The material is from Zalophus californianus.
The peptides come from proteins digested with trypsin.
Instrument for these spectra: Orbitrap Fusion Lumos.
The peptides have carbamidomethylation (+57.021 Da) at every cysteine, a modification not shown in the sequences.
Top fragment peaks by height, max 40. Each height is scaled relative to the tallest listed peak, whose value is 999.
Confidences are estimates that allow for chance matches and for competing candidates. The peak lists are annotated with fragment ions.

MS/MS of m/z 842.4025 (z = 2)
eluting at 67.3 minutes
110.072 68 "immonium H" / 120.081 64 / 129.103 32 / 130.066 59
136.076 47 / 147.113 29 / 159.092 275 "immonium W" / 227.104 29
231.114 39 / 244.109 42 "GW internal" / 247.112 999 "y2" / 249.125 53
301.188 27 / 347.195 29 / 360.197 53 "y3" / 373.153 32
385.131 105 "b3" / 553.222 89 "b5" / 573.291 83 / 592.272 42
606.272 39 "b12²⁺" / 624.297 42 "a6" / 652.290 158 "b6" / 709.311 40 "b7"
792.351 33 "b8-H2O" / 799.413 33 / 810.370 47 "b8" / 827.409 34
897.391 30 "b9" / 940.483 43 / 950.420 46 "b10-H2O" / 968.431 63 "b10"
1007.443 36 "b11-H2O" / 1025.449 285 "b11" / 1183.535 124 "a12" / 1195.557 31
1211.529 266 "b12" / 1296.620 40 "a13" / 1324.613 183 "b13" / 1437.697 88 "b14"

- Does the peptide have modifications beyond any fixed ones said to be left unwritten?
  Modifications to report: none.

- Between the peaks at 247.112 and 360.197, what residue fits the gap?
  Between the peaks lies a gap of 113.085, matching leucine or isoleucine (L/I), for which the residue mass is 113.084.

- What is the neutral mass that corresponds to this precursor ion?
  1682.790 Da, where the mass equals 2 times (m/z − 1.00728).

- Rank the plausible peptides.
  SCHPAVGTSAGWIIPM, 0.99

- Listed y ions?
  y2 and y3.

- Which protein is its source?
  Inhibitor of carbonic anhydrase isoform X1 (LOC113916746, A0A6J2C7W4), residues 468 to 483.

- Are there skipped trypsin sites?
  None.

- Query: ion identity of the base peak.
  m/z: 247.112 | Ion: y2 | Description: the last 2 residues (PM), charge 1+